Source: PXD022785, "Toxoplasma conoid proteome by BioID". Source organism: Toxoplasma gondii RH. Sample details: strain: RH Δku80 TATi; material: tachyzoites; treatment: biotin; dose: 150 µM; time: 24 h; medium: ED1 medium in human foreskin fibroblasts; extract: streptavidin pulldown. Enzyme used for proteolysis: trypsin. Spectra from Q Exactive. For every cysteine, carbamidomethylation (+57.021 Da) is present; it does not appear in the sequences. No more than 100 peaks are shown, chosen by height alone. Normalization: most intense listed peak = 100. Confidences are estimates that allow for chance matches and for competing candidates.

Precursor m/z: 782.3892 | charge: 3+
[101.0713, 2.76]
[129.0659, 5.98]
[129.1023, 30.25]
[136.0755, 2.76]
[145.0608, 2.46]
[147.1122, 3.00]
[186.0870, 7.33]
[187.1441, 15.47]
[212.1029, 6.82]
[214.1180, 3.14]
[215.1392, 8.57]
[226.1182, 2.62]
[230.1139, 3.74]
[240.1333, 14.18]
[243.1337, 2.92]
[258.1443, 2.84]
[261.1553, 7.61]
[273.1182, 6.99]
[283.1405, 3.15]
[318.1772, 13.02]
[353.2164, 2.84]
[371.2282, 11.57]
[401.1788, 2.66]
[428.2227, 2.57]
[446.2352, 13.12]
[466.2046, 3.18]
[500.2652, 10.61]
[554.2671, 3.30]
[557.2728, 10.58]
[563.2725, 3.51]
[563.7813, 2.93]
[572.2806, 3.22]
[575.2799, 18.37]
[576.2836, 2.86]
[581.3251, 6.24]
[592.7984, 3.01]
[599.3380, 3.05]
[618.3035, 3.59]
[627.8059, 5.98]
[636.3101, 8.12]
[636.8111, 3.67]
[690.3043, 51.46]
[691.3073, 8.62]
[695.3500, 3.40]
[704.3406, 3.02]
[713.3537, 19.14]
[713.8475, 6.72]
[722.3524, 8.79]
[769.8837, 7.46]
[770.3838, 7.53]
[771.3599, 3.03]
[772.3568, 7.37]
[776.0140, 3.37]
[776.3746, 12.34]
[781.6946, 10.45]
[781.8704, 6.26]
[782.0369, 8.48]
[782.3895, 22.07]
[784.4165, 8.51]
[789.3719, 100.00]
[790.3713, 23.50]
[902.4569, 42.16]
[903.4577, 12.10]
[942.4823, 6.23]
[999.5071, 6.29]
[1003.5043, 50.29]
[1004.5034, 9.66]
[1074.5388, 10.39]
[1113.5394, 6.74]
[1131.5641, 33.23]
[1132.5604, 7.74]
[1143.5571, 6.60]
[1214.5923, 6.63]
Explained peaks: y7 = 789.3719; y6 = 690.3043; y9 = 1003.5043; y8 = 902.4569; y11 = 1131.5641; y1-H2O = 129.1023; y7 M+1 = 790.3713; precursor+++ = 782.3895; b16-H2O++ = 713.3537; y5 = 575.2799; int. TI-CO = 187.1441; b2-H2O = 240.1333; y4 = 446.2352; y3 = 318.1772; precursor-H2O+++ = 776.3746; y8 M+1 = 903.4577; b3 = 371.2282; b4 = 500.2652; y5-H2O = 557.2728; y10 = 1074.5388; y9 M+1 = 1004.5034; b16++ = 722.3524; y6 M+1 = 691.3073; int. TI = 215.1392; b7 = 784.4165; b14++ = 636.3101; y11 M+1 = 1132.5604; y2 = 261.1553; b17-H2O++ M+1 = 770.3838; b17-H2O++ = 769.8837; int. NA = 186.0870; int. NAS = 273.1182; int. ASA-H2O = 212.1029; y11-H2O = 1113.5394; b13 = 1214.5923; b12 = 1143.5571; b10 = 999.5071; b5-H2O = 581.3251; b9 = 942.4823; b14-NH3++ = 627.8059; int. AG = 129.0659; int. ASA = 230.1139; b14++ M+1 = 636.8111; b12-H2O++ = 563.2725; b12++ = 572.2806; int. VN = 214.1180; b5 = 599.3380; y7-H2O = 771.3599; y12-H2O++ = 592.7984; y1 = 147.1122; int. IE = 243.1337; y5 M+1 = 576.2836; b2 = 258.1443; b3-H2O = 353.2164; Q immonium = 101.0713; y4-H2O = 428.2227; int. GS = 145.0608
Possible identities:
1. EKIEVNASAGSGAGATIVDEQGNK - 99%
Error: -2.1 ppm
Explained intensity: 91%
Protein: Alveolin domain containing intermediate filament IMC7 (BN1205_052950, B9PYT6)
Residues: 276-299
Order not fixed by the main ion series: E1-K2, N6-A7, S8-A9, S11-G12